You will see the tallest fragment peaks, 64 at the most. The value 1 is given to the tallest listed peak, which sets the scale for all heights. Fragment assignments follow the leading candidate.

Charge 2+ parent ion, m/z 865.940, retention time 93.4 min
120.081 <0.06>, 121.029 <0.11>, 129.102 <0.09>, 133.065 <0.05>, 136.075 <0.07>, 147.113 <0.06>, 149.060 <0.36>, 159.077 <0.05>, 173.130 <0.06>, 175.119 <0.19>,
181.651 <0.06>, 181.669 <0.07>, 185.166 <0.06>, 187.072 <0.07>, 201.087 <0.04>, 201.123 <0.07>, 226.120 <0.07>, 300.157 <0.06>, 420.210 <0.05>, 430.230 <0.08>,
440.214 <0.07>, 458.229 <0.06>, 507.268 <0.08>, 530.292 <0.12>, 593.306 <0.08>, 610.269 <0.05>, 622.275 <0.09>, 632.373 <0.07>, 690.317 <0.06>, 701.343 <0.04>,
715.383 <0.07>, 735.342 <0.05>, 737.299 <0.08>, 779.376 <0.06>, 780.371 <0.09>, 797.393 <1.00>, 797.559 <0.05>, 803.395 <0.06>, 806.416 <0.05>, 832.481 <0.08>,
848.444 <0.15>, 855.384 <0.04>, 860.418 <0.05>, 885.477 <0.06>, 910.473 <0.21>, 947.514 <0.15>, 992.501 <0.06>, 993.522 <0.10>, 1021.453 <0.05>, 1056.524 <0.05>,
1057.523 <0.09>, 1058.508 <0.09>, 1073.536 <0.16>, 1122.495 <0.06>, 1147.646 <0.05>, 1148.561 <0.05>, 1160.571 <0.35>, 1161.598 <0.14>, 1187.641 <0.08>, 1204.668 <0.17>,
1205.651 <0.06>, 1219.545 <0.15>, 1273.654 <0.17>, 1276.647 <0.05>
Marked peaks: y7 797.393; y10 1160.571; y8 910.473; y1 175.119; y11 1273.654; y9 1073.536; y7-NH3 780.371; a5 430.230; b5-H2O 440.214; Imm-Y 136.075; b5 458.229; y7-H2O 779.376; int(EGL) 300.157; b8-H2O 803.395; b2 159.077; y9-NH3 1056.524
Suggested sequence: SAEGLLSYLPPQGQDR
Match confidence: probable
Formula: C75H119N21O26; Monoisotopic mass: 1729.8635 Da; Matched intensity: 42%; Backbone bonds with an ion: 7 of 15; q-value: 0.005; From protein: Putative S-adenosyl-L-methionine-dependent methyltransferase Rv3399 (Rv3399, P9WFH1); Organism: Mycobacterium tuberculosis; Termini: one end was not made by the enzyme; Order taken from the database: S1-A2, E3-L5, P10-D15

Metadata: The sample analysed here came from Mycobacterium tuberculosis H37Rv. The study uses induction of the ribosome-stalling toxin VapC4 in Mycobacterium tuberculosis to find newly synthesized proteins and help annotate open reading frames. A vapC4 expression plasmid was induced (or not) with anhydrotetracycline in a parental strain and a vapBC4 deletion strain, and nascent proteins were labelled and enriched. Digested with trypsin. What were the spectra measured on? Orbitrap Eclipse.